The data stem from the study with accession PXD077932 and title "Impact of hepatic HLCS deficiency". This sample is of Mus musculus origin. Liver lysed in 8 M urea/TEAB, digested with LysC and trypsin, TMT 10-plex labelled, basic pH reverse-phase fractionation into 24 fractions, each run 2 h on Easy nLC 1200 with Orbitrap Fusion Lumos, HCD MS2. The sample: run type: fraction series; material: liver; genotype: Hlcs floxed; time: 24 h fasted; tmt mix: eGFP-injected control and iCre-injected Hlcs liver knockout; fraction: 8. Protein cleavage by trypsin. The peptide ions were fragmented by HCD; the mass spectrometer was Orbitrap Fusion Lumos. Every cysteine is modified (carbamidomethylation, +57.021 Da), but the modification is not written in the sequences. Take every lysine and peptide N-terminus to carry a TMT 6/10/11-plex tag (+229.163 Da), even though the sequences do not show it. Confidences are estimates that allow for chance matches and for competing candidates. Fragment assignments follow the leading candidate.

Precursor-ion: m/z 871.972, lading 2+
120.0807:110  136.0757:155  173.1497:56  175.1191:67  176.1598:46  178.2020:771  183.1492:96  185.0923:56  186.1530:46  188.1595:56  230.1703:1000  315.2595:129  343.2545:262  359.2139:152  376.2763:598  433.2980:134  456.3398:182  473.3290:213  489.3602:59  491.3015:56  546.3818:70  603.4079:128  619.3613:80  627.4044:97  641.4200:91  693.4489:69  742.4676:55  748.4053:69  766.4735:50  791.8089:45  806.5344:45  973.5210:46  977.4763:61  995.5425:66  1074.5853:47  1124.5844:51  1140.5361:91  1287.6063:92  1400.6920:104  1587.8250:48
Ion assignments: 376.2763 y_1, 491.3015 y_2, 619.3613 y_3, 748.4053 y_4, 977.4763 y_6, 1140.5361 y_7, 1287.6063 y_8, 1400.6920 y_9, 343.2545 b_1, 456.3398 b_2, 603.4079 b_3, 766.4735 b_4, 995.5425 b_6, 1124.5844 b_7, 315.2595 a_1, 120.0807 F immonium, 136.0757 Y immonium, 230.1703 cleaved tag
Peptide candidates:
1. ILFYNDEQDK [high, 99%]
PTMs: only the fixed ones
Molecular formula: C74[13C]8H125N15[15N]2O24
Theoretical neutral mass: 1741.9292 Da
Bonds covered: 8 of 9
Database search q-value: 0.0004
From protein: Rho-associated protein kinase 1 (Rock1, P70335)
Species: Mus musculus